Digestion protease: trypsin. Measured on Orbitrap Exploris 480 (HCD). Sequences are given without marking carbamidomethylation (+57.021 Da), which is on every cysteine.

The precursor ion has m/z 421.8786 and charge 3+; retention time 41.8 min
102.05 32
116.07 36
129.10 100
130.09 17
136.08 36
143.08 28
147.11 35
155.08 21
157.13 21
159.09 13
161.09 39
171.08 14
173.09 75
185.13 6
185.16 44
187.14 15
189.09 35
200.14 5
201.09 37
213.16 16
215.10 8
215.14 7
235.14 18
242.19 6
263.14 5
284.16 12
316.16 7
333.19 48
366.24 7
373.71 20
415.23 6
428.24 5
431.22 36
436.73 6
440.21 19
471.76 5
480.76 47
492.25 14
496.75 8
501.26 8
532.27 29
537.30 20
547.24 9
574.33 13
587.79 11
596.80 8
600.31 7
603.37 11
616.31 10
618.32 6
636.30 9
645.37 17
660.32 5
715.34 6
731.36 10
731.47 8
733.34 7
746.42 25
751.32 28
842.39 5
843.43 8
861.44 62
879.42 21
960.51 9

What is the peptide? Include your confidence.
AEALKDSTDWK (0.99)

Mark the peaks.
y1 = 147.11, y2 = 333.19, y5 = 636.30, y6 = 751.32, y7 = 879.42, y7 2+ = 440.21, y8 2+ = 496.75, y9 2+ = 532.27, y10 2+ = 596.80, b2 = 201.09, y1-H2O = 129.10, y1-NH3 = 130.09, y2-NH3 = 316.16, y10-H2O 2+ = 587.79, a2 = 173.09, E immonium = 102.05, W immonium = 159.09
Likely interfering peptide: STLVDTAGRVDK [z=3] - b2 = 189.09, y5 = 574.33, y6 = 645.37, y7 = 746.42, y8 = 861.44, y9 = 960.51